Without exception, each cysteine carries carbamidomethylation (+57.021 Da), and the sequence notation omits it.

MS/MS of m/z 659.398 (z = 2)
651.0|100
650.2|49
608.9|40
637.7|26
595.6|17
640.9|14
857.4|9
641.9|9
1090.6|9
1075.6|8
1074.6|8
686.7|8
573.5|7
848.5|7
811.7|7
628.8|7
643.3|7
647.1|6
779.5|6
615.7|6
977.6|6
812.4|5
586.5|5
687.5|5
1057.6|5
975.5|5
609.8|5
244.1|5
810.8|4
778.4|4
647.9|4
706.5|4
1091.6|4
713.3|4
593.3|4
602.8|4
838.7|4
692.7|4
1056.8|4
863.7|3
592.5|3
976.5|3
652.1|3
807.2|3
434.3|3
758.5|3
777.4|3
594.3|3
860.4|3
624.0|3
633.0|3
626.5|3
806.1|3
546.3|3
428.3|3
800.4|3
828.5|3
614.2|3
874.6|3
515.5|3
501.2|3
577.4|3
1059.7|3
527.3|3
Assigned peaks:
* 244.1 = y2 +PK
* 593.3 = y5 +LHV
* 706.5 = y6 +L
* 777.4 = y7 +A
* 848.5 = y8 +A
* 977.6 = y9 +E
* 1090.6 = y10 +L
* 595.6 = y11²⁺ +V
* 838.7 = b8
* 975.5 = b9 +H
* 1074.6 = b10 +V
* 1057.6 = b10-NH3
* 650.2 = precursor-H2O²⁺
* 976.5 = b9+i
* 1091.6 = y10+i
Hits: {"QVLEAALLHVPK": 0.99}
Molecular formula: C61H104N16O16; Calculated mass: 1316.7816 Da; Bonds covered: 10 of 11; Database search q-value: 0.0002; Neutral mass: 1316.781 Da

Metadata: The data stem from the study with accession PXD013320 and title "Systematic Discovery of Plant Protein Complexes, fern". Species: Ceratopteris richardii. Sample details: run type: fraction series; material: frond extract; extract: native extract, size exclusion chromatography. Digestion protease: trypsin. Run on Orbitrap Fusion. MS2 resolution: low (0.5 m/z tolerance).